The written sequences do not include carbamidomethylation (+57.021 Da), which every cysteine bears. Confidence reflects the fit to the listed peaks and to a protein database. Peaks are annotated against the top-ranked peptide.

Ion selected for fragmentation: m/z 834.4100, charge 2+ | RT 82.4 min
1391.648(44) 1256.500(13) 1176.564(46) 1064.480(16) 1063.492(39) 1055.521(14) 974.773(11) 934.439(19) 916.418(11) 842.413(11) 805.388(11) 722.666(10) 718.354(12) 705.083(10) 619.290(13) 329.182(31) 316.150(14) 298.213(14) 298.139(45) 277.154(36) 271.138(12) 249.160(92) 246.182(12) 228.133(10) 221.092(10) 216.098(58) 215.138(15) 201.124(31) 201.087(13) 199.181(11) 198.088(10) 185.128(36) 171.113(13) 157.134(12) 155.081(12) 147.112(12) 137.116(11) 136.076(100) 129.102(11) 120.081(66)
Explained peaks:
- 147.11: y1+ +K
- 246.18: y2+ +V
- 619.29: y5+ +EED
- 718.35: y6+ +V
- 805.39: y7+ +S
- 934.44: y8+ +E
- 1063.49: y9+ +E
- 1176.56: y10+ +L
- 1391.65: y12+ +SQ
- 277.15: b2+ +YL
- 129.10: y1-H2O+
- 916.42: y8-H2O+
- 249.16: a2+
- 198.09: int. SQ-H2O
- 201.12: int. LS
- 216.10: int. SQ
- 298.14: int. ESV-H2O
- 316.15: int. ESV
- 329.18: int. LSQ
- 136.08: Y immonium
ID: YLSQLEESVEEDVK (confidence 99%)
Modifications: none | Formula: C72H114N16O29 | Theoretical neutral mass: 1666.7938 Da | Matched intensity: 67% | Backbone bonds with an ion: 9 of 13 | Protein: Receptor-interacting serine/threonine-protein kinase 1 (RIPK1, Q13546) | Protein positions: 289-302 | Protein's organism: Homo sapiens | Measured neutral mass: 1666.805 Da | Order not fixed by the main ion series: Y1-L2, S3-Q4, E10-D12

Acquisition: The sample analysed here came from Homo sapiens. The sample: material: cultured cells; fraction: HILIC fraction 9. The experiment used HCD for fragmentation.